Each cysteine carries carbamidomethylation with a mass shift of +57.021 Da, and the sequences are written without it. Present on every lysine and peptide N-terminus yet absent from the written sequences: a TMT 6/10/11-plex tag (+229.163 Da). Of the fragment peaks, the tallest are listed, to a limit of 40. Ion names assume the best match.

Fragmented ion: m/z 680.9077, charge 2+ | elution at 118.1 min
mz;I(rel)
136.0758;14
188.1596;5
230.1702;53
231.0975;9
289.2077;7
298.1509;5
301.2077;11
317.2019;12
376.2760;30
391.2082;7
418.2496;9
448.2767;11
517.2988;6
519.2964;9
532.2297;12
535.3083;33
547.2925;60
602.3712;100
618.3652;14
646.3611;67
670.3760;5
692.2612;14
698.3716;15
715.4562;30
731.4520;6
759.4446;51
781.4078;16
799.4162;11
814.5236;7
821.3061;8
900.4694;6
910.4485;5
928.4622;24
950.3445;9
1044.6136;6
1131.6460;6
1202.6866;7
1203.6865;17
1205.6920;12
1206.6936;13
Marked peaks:
- 376.28: y1
- 602.37: y3
- 715.46: y4
- 814.52: y5
- 1044.61: y7
- 317.20: b1
- 418.25: b2
- 547.29: b3
- 646.36: b4
- 759.44: b5
- 289.21: a1
- 519.30: a3
- 618.37: a4
- 731.45: a5
- 231.10: internal-TE
- 230.17: tag ion
Candidates, best first:
  STEVLPEK 0.99
Modified residues: only the fixed ones | Monoisotopic mass: 1359.8015 Da | Source protein: Utrophin (UTRN, P46939)

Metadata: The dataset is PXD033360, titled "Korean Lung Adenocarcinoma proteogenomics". Sample: Homo sapiens. Conditions of this sample: material: lung tissue; clinical group: never-smoker lung adenocarcinoma without EGFR or ALK alteration; extract: tryptic peptides, high-pH reversed-phase fraction, global proteome; fraction: 8. The digesting enzyme was trypsin. The instrument was Q Exactive, and the fragmentation method was HCD.